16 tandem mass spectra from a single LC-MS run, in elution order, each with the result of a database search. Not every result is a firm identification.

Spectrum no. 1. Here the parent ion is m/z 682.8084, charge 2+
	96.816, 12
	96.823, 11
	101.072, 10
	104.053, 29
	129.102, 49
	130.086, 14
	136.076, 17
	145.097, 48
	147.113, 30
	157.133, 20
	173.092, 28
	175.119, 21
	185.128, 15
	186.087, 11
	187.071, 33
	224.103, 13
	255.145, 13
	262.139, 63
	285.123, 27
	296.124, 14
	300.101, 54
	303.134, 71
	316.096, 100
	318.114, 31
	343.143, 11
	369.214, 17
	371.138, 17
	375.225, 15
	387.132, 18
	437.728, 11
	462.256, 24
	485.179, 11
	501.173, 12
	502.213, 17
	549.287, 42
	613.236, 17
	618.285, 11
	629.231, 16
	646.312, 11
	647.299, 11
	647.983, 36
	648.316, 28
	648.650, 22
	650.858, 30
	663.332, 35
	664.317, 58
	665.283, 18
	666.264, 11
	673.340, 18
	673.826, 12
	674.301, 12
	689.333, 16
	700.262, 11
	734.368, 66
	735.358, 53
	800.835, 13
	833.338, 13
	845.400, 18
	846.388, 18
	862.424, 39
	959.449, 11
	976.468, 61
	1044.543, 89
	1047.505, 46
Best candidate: Q(deam)GMANQANSSIDK, 0.99
Interpreted peaks: 147.113 is y(1), 262.139 is y(2), 375.225 is y(3), 462.256 is y(4), 549.287 is y(5), 663.332 is y(6), 734.368 is y(7), 862.424 is y(8), 976.468 is y(9), 1047.505 is y(10), 618.285 is y(12)^2+, 187.071 is b(2), 318.114 is b(3), 129.102 is y(1)-18, 130.086 is y(1)-17, 845.400 is y(8)-17, 959.449 is y(9)-17, 300.101 is b(3)-18, 371.138 is b(4)-18, 485.179 is b(5)-18, 613.236 is b(6)-18, 674.301 is prec-17^2+, 101.072 is immonium Q, 104.053 is immonium M

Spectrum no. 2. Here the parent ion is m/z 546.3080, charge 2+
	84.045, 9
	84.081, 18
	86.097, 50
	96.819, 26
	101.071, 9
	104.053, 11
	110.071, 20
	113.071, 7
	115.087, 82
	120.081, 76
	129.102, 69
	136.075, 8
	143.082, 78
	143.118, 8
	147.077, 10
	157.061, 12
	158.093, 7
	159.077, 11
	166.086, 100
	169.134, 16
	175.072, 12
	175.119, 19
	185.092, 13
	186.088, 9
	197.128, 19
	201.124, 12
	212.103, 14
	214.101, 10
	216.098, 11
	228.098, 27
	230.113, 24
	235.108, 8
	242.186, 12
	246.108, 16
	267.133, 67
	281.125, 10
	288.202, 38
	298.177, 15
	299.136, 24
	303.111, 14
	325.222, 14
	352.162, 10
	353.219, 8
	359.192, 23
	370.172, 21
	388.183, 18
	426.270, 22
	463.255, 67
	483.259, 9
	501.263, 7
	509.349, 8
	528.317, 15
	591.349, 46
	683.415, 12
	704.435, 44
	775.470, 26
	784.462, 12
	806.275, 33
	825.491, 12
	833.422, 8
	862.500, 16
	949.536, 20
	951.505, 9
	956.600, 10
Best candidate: not identified

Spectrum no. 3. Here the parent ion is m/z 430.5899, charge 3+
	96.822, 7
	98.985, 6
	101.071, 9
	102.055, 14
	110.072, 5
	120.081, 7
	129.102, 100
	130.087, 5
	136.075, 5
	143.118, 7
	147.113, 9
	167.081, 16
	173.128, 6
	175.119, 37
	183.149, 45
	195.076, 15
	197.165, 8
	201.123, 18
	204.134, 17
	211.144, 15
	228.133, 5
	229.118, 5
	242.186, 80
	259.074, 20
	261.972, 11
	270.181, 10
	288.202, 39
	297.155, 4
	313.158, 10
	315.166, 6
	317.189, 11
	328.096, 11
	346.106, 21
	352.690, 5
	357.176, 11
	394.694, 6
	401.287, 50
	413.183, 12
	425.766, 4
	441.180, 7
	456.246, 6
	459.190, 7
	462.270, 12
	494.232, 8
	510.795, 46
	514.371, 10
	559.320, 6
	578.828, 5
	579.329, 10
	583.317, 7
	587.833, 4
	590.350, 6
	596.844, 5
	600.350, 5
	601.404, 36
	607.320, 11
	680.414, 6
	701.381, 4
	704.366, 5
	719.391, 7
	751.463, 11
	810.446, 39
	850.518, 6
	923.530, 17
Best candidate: (cam)-VIPLGGLHEIGK, 0.60
Interpreted peaks: 147.113 is y(1), 204.134 is y(2), 583.317 is y(5), 810.446 is y(8), 923.530 is y(9), 462.270 is y(9)^2+, 510.795 is y(10)^2+, 270.181 is b(2), 130.087 is y(1)-17, 129.102 is a(1), 242.186 is a(2), 228.133 is int. LGG, 102.055 is immonium E, 110.072 is immonium H

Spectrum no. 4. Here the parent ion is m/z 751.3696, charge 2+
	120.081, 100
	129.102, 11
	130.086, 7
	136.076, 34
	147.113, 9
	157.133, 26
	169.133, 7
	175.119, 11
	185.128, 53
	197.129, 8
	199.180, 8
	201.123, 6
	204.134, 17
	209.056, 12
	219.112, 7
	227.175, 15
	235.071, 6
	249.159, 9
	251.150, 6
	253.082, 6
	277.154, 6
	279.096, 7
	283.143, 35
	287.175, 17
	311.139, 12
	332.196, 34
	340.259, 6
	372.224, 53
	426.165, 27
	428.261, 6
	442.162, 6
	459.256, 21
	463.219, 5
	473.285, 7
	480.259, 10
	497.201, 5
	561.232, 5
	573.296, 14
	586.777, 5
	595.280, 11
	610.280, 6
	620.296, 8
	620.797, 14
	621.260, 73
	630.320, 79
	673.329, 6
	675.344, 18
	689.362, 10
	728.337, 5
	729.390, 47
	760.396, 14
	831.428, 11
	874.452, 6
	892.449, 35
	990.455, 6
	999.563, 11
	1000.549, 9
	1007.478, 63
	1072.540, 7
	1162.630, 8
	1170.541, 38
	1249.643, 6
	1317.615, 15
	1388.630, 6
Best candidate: no peptide assigned

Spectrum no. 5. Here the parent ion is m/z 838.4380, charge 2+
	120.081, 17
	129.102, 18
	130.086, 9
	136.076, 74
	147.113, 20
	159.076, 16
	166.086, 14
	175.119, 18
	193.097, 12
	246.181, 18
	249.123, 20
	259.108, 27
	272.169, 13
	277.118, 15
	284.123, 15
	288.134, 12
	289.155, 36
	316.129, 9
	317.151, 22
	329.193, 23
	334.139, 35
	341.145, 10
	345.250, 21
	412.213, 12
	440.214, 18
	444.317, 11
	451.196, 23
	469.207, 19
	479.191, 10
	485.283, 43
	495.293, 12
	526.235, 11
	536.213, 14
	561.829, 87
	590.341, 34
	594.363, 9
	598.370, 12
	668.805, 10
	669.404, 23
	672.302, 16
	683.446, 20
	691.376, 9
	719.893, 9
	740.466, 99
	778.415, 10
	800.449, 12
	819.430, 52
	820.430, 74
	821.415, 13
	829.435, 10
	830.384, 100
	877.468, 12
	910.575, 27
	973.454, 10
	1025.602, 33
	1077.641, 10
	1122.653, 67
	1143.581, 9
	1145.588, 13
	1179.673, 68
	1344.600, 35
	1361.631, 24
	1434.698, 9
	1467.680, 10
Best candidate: EFGYGPN(deam)AVGPAAVVVK, 0.99
Interpreted peaks: 147.113 is y(1), 246.181 is y(2), 345.250 is y(3), 444.317 is y(4), 683.446 is y(7), 740.466 is y(8), 910.575 is y(10), 1025.602 is y(11), 1122.653 is y(12), 561.829 is y(12)^2+, 1179.673 is y(13), 590.341 is y(13)^2+, 277.118 is b(2), 334.139 is b(3), 129.102 is y(1)-18, 130.086 is y(1)-17, 259.108 is b(2)-18, 316.129 is b(3)-18, 479.191 is b(4)-18, 536.213 is b(5)-18, 249.123 is a(2), 829.435 is prec-18^2+, 284.123 is int. PN(deam)A, 341.145 is int. GPN(deam)A, 440.214 is int. PN(deam)AVG, 120.081 is immonium F, 136.076 is immonium Y

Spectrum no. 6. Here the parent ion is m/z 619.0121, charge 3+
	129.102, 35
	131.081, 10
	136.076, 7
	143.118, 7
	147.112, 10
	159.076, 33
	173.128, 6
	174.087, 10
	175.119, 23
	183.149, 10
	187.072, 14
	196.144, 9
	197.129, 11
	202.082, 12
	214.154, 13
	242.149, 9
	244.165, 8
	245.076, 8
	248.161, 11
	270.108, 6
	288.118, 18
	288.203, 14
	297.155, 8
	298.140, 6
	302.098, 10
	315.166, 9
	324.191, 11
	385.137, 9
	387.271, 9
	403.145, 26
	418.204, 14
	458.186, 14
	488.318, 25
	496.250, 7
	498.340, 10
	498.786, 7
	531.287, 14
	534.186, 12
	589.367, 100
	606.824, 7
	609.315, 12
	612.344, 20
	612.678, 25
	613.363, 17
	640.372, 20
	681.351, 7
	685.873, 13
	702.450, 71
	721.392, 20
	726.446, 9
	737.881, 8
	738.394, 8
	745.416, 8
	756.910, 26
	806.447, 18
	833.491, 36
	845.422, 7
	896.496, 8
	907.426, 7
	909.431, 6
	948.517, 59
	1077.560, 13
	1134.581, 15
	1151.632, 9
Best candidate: QLVAAGERPDGVWLITK selected as M+2, 0.65; or Q(deam)LVAAGERPDGVWLITK selected as M+1, 0.10
Interpreted peaks, taking the likeliest candidate: 147.112 is y(1), 248.161 is y(2), 685.873 is y(12)^2+, 721.392 is y(13)^2+, 756.910 is y(14)^2+, 806.447 is y(15)^2+, 242.149 is b(2), 129.102 is y(1)-18, 324.191 is b(3)-17, 681.351 is b(13)-18^2+, 214.154 is a(2), 612.344 is prec-18^3+, 612.678 is prec-18^3+ isotope

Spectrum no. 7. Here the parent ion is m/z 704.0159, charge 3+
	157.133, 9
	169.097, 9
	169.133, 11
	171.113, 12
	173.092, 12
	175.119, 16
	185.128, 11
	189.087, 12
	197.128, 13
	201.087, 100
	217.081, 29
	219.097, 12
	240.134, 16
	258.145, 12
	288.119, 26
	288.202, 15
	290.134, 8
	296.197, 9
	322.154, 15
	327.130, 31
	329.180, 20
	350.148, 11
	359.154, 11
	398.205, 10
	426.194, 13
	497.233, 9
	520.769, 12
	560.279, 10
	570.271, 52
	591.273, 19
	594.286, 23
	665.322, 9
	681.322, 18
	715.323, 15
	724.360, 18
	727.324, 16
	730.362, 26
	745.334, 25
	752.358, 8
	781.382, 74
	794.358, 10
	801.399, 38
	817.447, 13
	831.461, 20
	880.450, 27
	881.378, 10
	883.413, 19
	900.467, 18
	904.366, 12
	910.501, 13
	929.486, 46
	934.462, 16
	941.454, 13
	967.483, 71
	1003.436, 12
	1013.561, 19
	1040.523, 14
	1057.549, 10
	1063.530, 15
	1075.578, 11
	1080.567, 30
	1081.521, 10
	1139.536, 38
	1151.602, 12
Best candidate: SEAAADSLPVVVSPAPDNVAEA selected as M+1, 0.90
Interpreted peaks: 219.097 is y(2), 290.134 is y(3), 715.323 is y(7), 883.413 is y(9), 217.081 is b(2), 288.119 is b(3), 359.154 is b(4), 745.334 is b(8), 941.454 is b(10), 1040.523 is b(11), 201.087 is y(2)-18, 727.324 is b(8)-18, 189.087 is a(2), 296.197 is int. PVV, 327.130 is int. PDN, 426.194 is int. PDNV, 497.233 is int. PDNVA, 594.286 is int. PAPDNV

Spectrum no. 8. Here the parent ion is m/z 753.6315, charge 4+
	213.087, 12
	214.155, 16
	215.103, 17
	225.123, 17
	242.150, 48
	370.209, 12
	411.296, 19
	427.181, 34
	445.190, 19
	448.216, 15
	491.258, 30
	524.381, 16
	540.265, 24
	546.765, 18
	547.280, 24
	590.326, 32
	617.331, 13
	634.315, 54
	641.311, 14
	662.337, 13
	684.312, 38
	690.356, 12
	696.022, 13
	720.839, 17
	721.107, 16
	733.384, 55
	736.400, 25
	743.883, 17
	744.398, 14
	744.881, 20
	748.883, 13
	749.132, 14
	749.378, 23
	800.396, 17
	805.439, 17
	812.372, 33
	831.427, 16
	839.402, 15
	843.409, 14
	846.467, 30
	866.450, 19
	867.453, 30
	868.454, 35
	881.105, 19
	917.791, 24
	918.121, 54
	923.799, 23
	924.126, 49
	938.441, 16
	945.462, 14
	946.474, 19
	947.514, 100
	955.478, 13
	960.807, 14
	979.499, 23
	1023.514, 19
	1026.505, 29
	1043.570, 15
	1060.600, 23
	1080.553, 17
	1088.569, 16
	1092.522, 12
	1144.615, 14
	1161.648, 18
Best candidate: LQQLEHELQTLKQEHETLQSQYMR selected as M+1, 0.90
Interpreted peaks: 684.312 is y(5), 812.372 is y(6), 1026.505 is y(8), 839.402 is y(13)^2+, 946.474 is y(15)^2+, 800.396 is y(19)^3+, 843.409 is y(20)^3+, 881.105 is y(21)^3+, 923.799 is y(22)^3+, 242.150 is b(2), 370.209 is b(3), 662.337 is b(16)^3+, 696.022 is b(17)^3+, 225.123 is b(2)-17, 214.155 is a(2), 748.883 is prec-18^4+, 749.132 is prec-18^4+ isotope, 749.378 is prec-18^4+ 2nd isotope, 924.126 is y(22)^3+ isotope

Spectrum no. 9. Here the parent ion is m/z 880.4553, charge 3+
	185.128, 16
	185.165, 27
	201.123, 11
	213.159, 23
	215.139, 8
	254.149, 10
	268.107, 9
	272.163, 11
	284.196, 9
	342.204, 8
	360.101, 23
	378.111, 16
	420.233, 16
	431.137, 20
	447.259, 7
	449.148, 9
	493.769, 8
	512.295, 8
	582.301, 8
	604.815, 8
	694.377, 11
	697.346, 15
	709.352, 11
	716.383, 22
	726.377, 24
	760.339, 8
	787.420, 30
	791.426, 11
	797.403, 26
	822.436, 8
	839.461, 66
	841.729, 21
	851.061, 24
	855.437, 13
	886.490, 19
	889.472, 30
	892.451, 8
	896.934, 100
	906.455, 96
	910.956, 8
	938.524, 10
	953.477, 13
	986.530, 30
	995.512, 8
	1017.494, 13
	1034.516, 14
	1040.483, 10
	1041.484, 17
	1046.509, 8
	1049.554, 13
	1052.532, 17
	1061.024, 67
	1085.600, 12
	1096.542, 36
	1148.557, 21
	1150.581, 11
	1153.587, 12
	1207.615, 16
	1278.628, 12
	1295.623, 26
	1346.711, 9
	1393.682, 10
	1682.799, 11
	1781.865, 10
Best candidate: VLAYVWLPPEQSPQHPYLGEASR selected as M+2, 0.90
Interpreted peaks: 892.451 is y(8), 896.934 is y(16)^2+, 953.477 is y(17)^2+, 1046.509 is y(18)^2+, 213.159 is b(2), 284.196 is b(3), 447.259 is b(4), 185.165 is a(2)

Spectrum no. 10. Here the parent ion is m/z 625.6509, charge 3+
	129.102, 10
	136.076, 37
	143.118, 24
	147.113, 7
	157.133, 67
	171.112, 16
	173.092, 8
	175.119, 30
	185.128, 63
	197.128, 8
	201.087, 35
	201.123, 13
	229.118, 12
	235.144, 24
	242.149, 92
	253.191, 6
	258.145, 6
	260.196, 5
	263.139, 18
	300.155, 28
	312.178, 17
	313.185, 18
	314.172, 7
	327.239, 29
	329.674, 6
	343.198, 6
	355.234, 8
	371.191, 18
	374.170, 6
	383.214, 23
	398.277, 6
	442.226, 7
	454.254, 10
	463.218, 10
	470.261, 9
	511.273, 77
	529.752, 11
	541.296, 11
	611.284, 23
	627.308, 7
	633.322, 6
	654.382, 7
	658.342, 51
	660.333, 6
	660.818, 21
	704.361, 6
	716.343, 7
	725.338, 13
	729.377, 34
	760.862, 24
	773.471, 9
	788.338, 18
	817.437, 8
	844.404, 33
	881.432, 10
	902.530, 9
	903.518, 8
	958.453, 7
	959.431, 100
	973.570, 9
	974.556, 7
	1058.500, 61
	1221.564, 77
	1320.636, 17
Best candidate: LAGLAEVYVN(deam)DAFGAAHR, 0.99
Interpreted peaks: 175.119 is y(1), 312.178 is y(2), 383.214 is y(3), 454.254 is y(4), 511.273 is y(5), 658.342 is y(6), 329.674 is y(6)^2+, 729.377 is y(7), 844.404 is y(8), 959.431 is y(9), 1058.500 is y(10), 529.752 is y(10)^2+, 1221.564 is y(11), 611.284 is y(11)^2+, 1320.636 is y(12), 660.818 is y(12)^2+, 725.338 is y(13)^2+, 760.862 is y(14)^2+, 881.432 is y(17)^2+, 185.128 is b(2), 242.149 is b(3), 355.234 is b(4), 654.382 is b(7), 817.437 is b(8), 157.133 is a(2), 327.239 is a(4), 143.118 is int. GL-28, 171.112 is int. GL, 173.092 is int. AE-28, 201.087 is int. AE, 201.123 is int. EV-28, 229.118 is int. EV, 235.144 is int. VY-28, 263.139 is int. VY, 300.155 is int. AEV, 313.185 is int. AGLA, 314.172 is int. LAE, 371.191 is int. GLAE, 463.218 is int. AEVY, 136.076 is immonium Y

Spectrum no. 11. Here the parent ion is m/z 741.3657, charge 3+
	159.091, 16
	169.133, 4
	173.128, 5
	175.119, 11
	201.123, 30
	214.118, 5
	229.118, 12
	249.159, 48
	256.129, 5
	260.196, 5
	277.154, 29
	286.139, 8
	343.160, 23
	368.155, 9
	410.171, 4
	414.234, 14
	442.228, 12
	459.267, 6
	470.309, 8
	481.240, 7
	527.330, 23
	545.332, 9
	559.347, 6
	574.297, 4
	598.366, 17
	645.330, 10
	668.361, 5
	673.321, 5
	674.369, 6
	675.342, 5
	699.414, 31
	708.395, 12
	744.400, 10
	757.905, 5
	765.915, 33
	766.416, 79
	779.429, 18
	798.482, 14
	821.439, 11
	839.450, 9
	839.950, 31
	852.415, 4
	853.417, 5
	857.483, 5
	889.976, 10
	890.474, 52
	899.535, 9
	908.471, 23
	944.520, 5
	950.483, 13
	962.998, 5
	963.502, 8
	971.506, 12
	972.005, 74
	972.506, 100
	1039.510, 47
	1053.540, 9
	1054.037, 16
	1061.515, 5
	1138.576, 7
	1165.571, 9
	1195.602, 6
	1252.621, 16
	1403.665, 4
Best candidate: QQQLLGDSWSQEFDGELIK selected as M+1, 0.90
Interpreted peaks: 260.196 is y(2), 559.347 is y(5), 674.369 is y(6), 821.439 is y(7), 950.483 is y(8), 1165.571 is y(10), 668.361 is b(6), 1061.515 is y(9)-17, 368.155 is b(3)-17, 481.240 is b(4)-17, 852.415 is b(8)-18, 159.091 is immonium W, 853.417 is b(8)-18 isotope

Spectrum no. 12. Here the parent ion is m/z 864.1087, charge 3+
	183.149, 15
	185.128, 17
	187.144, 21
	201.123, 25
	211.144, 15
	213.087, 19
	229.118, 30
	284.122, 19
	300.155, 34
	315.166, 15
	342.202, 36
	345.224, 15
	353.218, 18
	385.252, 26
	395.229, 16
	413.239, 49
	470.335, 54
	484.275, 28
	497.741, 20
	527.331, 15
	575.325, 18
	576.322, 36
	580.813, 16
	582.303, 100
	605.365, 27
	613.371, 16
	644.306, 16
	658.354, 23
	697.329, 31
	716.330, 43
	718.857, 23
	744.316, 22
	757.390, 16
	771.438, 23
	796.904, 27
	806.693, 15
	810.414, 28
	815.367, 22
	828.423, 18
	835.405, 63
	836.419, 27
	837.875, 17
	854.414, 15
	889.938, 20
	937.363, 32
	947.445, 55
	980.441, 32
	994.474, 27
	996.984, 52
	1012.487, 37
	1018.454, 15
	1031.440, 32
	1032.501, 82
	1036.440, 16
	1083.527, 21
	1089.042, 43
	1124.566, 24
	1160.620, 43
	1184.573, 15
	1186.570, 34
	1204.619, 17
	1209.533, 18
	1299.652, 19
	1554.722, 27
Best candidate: IDLALAVDADGVHLGQDDLPTDVAR selected as M+1, 0.99
Interpreted peaks: 345.224 is y(3), 658.354 is y(6), 771.438 is y(7), 1186.570 is y(11), 1299.652 is y(12), 718.857 is y(13)^2+, 796.904 is y(15)^2+, 854.414 is y(16)^2+, 889.938 is y(17)^2+, 947.445 is y(18)^2+, 996.984 is y(19)^2+, 1032.501 is y(20)^2+, 1089.042 is y(21)^2+, 1124.566 is y(22)^2+, 229.118 is b(2), 342.202 is b(3), 413.239 is b(4), 395.229 is b(4)-18, 201.123 is a(2), 300.155 is int. DLA

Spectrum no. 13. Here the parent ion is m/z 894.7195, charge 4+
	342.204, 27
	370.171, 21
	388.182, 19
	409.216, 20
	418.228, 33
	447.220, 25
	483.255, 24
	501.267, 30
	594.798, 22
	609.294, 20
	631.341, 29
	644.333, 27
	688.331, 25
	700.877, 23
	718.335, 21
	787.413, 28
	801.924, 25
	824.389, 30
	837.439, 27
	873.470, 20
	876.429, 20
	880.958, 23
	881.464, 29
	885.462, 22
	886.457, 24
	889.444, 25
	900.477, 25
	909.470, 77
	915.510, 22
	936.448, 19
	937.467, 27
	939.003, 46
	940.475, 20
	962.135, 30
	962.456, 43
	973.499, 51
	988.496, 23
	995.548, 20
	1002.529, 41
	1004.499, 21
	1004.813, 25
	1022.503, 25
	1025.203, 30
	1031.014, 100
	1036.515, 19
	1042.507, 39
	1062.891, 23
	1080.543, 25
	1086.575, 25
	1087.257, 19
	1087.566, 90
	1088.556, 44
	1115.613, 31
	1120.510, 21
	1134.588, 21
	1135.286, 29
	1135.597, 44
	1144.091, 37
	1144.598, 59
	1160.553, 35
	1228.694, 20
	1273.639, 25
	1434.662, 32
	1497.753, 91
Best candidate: ATGSAITDKPM(ox)VVLIDQGSASASEILSGALQENKR selected as M+2, 0.95
Interpreted peaks: 915.510 is y(8), 1002.529 is y(9), 1115.613 is y(10), 1228.694 is y(11), 801.924 is y(15)^2+, 837.439 is y(16)^2+, 880.958 is y(17)^2+, 909.470 is y(18)^2+, 973.499 is y(19)^2+, 1031.014 is y(20)^2+, 1087.566 is y(21)^2+, 1144.091 is y(22)^2+, 1025.203 is y(29)^3+, 1062.891 is y(30)^3+, 1086.575 is y(31)^3+, 1134.588 is y(33)^3+, 388.182 is b(5), 501.267 is b(6), 594.798 is b(12)^2+, 644.333 is b(13)^2+, 700.877 is b(14)^2+, 1022.503 is y(20)-17^2+, 1135.597 is y(22)-17^2+, 370.171 is b(5)-18, 483.255 is b(6)-18, 342.204 is int. LID, 881.464 is y(17)^2+ isotope, 1144.598 is y(22)^2+ isotope

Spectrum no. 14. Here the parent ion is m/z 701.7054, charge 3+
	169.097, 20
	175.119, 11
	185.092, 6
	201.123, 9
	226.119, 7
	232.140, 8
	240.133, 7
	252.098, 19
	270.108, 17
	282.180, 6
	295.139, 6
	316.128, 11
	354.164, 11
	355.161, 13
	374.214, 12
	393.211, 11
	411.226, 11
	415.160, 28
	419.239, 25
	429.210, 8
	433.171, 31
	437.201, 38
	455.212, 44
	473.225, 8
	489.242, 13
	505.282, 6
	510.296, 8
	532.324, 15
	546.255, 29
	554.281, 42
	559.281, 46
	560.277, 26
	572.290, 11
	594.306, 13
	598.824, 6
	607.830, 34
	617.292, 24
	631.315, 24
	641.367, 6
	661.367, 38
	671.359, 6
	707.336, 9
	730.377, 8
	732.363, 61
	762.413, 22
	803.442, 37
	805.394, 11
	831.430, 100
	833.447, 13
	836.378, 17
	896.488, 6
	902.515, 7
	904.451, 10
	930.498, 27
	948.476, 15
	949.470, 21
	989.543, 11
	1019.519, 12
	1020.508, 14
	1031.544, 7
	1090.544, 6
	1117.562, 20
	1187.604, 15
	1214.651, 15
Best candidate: WELLVTATPAADATEIPFR selected as M+2, 0.99
Interpreted peaks: 175.119 is y(1), 419.239 is y(3), 532.324 is y(4), 661.367 is y(5), 762.413 is y(6), 833.447 is y(7), 948.476 is y(8), 1019.519 is y(9), 1090.544 is y(10), 1187.604 is y(11), 594.306 is y(11)^2+, 316.128 is b(2), 429.210 is b(3), 641.367 is b(5), 896.488 is b(8)-18

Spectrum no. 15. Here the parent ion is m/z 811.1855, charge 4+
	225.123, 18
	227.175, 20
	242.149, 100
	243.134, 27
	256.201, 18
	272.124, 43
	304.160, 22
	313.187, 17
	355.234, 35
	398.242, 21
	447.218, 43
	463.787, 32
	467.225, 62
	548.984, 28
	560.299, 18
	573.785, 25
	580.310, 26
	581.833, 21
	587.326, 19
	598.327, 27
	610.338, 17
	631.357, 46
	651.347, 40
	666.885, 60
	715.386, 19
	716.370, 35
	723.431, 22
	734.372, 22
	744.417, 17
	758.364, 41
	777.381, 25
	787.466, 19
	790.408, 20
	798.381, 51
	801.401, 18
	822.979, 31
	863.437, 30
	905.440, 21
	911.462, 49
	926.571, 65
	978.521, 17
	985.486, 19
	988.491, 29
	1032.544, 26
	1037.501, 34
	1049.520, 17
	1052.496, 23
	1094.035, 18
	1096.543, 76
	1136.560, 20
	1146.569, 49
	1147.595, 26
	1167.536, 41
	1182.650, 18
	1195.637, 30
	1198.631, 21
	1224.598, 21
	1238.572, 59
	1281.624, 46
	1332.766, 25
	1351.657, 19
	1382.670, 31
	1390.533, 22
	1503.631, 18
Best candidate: LQLPQRPETVVALQAAAATGQGQLM(ox)ALYER selected as M+2, 0.99
Interpreted peaks: 304.160 is y(2), 467.225 is y(3), 580.310 is y(4), 651.347 is y(5), 798.381 is y(6), 911.462 is y(7), 1096.543 is y(9), 1224.598 is y(10), 1281.624 is y(11), 1382.670 is y(12), 242.149 is b(2), 355.234 is b(3), 581.833 is b(10)^2+, 1332.766 is b(12), 666.885 is b(12)^2+, 723.431 is b(13)^2+, 787.466 is b(14)^2+, 822.979 is b(15)^2+, 1032.544 is y(9)-64, 225.123 is b(2)-17, 313.187 is int. ALQ

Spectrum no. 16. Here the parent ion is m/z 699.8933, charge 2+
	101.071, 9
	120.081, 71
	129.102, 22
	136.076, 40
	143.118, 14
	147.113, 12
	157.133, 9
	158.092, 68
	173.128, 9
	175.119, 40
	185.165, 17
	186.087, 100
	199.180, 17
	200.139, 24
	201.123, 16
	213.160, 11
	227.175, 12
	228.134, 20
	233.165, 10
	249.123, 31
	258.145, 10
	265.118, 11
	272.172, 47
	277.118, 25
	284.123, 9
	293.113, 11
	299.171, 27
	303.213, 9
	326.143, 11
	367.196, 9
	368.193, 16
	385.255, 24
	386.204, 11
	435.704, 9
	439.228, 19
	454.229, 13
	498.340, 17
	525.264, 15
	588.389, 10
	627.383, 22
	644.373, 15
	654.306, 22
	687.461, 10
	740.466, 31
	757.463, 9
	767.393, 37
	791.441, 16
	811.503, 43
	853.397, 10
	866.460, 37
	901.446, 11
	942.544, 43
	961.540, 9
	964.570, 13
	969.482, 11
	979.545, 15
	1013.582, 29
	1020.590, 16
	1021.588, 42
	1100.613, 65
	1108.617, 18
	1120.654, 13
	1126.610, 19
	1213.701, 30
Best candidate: (cam)-GALSAMALELLPR, 0.70
Interpreted peaks: 175.119 is y(1), 272.172 is y(2), 385.255 is y(3), 498.340 is y(4), 627.383 is y(5), 740.466 is y(6), 811.503 is y(7), 942.544 is y(8), 1013.582 is y(9), 1100.613 is y(10), 1213.701 is y(11), 186.087 is b(2), 299.171 is b(3), 386.204 is b(4), 901.446 is b(9), 368.193 is b(4)-18, 439.228 is b(5)-18, 158.092 is a(2), 173.128 is int. LS-28, 199.180 is int. LL-28, 201.123 is int. LS, 227.175 is int. LL

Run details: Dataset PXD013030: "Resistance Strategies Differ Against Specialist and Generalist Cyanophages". The sample: organism: Synechococcus; treatment: uninfected. Digest: trypsin. Fragmentation by HCD; spectra measured on Q Exactive.